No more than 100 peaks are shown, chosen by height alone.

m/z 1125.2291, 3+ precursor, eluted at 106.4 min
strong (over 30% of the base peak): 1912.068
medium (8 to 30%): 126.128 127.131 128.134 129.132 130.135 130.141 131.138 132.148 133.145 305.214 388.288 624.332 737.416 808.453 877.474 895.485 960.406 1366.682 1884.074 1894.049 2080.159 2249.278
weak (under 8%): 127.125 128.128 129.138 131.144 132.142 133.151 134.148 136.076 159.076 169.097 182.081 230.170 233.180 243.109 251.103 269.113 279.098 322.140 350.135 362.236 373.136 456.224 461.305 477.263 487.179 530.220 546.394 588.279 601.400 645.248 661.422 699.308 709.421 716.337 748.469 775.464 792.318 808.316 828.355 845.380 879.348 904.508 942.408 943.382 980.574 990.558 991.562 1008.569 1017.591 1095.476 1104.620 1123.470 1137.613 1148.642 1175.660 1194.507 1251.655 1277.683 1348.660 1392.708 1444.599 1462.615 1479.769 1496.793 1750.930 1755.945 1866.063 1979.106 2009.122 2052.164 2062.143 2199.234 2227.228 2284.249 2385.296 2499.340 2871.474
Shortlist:
1) [TMTpro]-GDFLASLENDIK[TMTpro]PAFGTNQEDYASY - 99%
Mods: a TMTpro tag on the N-terminus and a TMTpro tag on K12
Molecular formula: C139[13C]14H227N31[15N]4O50
Share of listed intensity explained: 83%
Bond coverage: 21 of 24
Protein match: Vesicle-fusing ATPase (Nsf, Q9QUL6)
Species: Rattus norvegicus
Measured neutral mass: 3372.665 Da
Annotated peaks:
ion	m/z
reporter ion	126.128
reporter ion	127.125
reporter ion	127.131
reporter ion	128.128
reporter ion	128.134
reporter ion	129.132
reporter ion	129.138
reporter ion	130.135
reporter ion	130.141
reporter ion	131.138
reporter ion	131.144
reporter ion	132.142
reporter ion	132.148
reporter ion	133.145
reporter ion	133.151
reporter ion	134.148
imm(Y)	136.076
int. AS	159.076
int. PA	169.097
y1	182.081
int. NQ	243.109
y2-H2O	251.103
y2	269.113
int. DY	279.098
intact tag	305.214
y3-H2O	322.140
int. DYA	350.135
b1	362.236
int. QED	373.136
b2	477.263
int. NQED	487.179
int. IK[TMTpro]	546.394
int. PAFGTN	588.279
int. K[TMTpro]PA	601.400
b3	624.332
int. DIK[TMTpro]	661.422
a4	709.421
b4	737.416
int. K[TMTpro]PAF	748.469
int. NDIK[TMTpro]	775.464
b5	808.453
b6-H2O	877.474
b6	895.485
a7	980.574
b7-H2O	990.558
b7-H2O M+1	991.562
b7	1008.569
b8	1137.613
b9	1251.655
b10-H2O	1348.660
b10	1366.682
y13-H2O	1444.599
y13	1462.615
b11	1479.769
a12	1884.074
b12-H2O	1894.049
b12	1912.068
b13	2009.122
a14	2052.164
b14-H2O	2062.143
b14	2080.159
a15	2199.234
b15	2227.228
b16	2284.249
b17	2385.296
b18	2499.340
b21	2871.474

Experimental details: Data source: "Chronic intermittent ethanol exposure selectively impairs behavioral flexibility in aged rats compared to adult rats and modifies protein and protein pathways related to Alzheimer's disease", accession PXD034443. In terms of species, the sample is from Rattus norvegicus. Recorded for this sample: material: hippocampus; time: young adult (8 weeks old at start); tmt mix: ethanol gavage and water gavage rats; fraction: 1. The digesting enzyme was trypsin. The instrument used was Q Exactive HF.